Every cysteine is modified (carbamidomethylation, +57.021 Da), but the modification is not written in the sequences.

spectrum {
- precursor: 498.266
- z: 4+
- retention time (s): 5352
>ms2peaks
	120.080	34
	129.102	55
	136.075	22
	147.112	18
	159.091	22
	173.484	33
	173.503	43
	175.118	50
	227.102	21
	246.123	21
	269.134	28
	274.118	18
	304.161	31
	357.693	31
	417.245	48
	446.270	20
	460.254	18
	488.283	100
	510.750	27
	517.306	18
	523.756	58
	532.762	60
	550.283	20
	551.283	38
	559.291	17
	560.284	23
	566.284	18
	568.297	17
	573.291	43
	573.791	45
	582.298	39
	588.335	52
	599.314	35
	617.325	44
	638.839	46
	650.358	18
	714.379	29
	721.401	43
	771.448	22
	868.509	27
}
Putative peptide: KTFAYTNHTVLPEALER
Confidence: near certain
Mods: none
Chemical formula: C90H140N24O27
Theoretical neutral mass: 1989.0320 Da
Share of listed intensity explained: 54%
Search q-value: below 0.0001
Protein match: Glycogen phosphorylase, liver form (Pygl, Q9ET01)
Residues: 371-387
Organism: Mus musculus
Precursor neutral mass: 1989.035 Da
Explained peaks: y_1 +R (175.118), y_2 +E (304.161), y_3 +L (417.245), y_4 +A (488.283), y_5 +E (617.325), y_6 +P (714.379), y_6^2 (357.693), b_9^2 (532.762), b_10^2 +V (582.298), b_11^2 +L (638.839), y_5-H2O (599.314), b_9-H2O^2 (523.756), b_10-H2O^2 (573.291), internal PE (227.102), imm(F) (120.080), imm(Y) (136.075), b_10-H2O^2 isotope (573.791)

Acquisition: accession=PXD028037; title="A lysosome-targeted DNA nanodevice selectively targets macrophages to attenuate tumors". Derived from Mus musculus. Cells lysed in 4% sodium deoxycholate, reduced with DTT, alkylated with iodoacetamide, trypsin digested overnight, SDC removed by TFA precipitation, desalted on Oasis HLB µElution plate; LC-MS/MS on Orbitrap Fusion Lumos. Digestion enzyme: trypsin. The mass spectrometer used was Orbitrap Fusion Lumos, with HCD as the fragmentation method.